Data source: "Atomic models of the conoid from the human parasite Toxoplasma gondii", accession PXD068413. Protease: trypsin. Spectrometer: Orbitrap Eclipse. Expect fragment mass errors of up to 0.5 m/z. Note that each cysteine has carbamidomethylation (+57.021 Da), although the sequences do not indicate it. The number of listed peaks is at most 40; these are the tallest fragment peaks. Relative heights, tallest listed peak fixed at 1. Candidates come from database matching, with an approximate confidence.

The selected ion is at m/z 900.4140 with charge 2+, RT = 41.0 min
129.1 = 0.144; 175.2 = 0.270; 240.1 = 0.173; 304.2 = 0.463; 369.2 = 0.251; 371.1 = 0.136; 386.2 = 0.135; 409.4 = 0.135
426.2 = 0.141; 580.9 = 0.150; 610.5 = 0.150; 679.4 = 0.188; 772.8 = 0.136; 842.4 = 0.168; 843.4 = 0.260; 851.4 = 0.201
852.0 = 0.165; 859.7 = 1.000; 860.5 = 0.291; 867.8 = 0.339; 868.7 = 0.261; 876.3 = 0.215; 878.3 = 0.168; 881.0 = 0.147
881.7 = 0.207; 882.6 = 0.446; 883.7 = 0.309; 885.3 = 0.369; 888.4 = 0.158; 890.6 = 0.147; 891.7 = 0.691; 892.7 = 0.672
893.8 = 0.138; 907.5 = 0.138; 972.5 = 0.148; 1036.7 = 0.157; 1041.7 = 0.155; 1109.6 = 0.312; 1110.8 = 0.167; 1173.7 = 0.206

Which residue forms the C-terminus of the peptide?
R (arginine).

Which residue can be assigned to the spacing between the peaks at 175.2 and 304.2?
The interval measures 129.0 and matches glutamate (E), residue mass 129.0.

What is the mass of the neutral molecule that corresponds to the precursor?
1798.813 Da. Working: subtract the proton mass 1.00728 from the m/z, then multiply by 2.

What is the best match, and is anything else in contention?
QQELQHELDLM[+15.9949]DER [near certain, 99%]

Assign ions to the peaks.
175.2 [y(1)], 240.1 [b(2)-NH3], 304.2 [y(2)], 369.2 [b(3)-NH3], 386.2 [b(3)], 610.5 [b(5)-NH3], 679.4 [y(5)], 891.7 [precursor-H2O(2+)], 907.5 [y(7)], 1036.7 [y(8)], 1173.7 [y(9)]

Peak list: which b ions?
b3.